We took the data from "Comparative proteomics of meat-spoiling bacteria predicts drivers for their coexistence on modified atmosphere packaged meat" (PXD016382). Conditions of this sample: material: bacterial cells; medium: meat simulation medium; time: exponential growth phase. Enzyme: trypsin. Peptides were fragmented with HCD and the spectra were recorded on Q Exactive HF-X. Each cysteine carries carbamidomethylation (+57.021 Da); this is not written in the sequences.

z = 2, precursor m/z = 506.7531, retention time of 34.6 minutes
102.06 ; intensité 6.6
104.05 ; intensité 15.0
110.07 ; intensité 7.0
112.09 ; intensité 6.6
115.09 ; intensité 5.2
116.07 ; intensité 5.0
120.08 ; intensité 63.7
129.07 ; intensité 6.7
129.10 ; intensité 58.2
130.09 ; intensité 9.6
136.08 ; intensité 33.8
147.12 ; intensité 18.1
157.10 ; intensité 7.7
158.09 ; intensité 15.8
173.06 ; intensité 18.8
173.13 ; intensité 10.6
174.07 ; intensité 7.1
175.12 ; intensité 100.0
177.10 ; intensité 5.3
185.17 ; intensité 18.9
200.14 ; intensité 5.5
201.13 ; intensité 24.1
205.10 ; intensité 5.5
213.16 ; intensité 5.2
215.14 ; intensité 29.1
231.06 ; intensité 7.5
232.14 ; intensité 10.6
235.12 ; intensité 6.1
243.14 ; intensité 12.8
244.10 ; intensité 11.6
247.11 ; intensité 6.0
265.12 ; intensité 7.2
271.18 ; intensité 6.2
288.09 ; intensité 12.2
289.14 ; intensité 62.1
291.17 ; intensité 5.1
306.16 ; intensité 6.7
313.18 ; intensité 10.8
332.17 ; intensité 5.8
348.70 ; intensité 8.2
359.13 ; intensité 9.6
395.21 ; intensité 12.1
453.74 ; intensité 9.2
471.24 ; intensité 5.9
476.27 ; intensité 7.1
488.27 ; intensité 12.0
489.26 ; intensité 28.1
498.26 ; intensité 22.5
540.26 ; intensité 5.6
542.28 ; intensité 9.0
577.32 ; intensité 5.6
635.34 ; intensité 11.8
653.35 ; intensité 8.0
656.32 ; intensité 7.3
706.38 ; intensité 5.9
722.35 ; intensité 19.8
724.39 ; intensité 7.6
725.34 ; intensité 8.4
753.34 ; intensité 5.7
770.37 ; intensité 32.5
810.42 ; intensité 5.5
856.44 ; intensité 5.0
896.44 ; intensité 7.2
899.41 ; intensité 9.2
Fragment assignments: 175.12 [y1 +R] | 232.14 [y2 +G] | 395.21 [y3 +Y] | 542.28 [y4 +F] | 656.32 [y5 +N] | 770.37 [y6 +N] | 899.41 [y7 +E] | 243.14 [b2 +LE] | 158.09 [y1-NH3] | 753.34 [y6-NH3] | 215.14 [a2] | 102.06 [Imm-E] | 112.09 [Imm-R-NH3] | 120.08 [Imm-F] | 136.08 [Imm-Y]
What it could be:
- LENNFYGR [99%]
Molecular formula: C45H65N13O14 | Calculated monoisotopic mass: 1011.4774 Da | Intensity explained: 38% | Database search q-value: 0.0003 | Observed mass: 1011.492 Da | Stretches of unproven order: none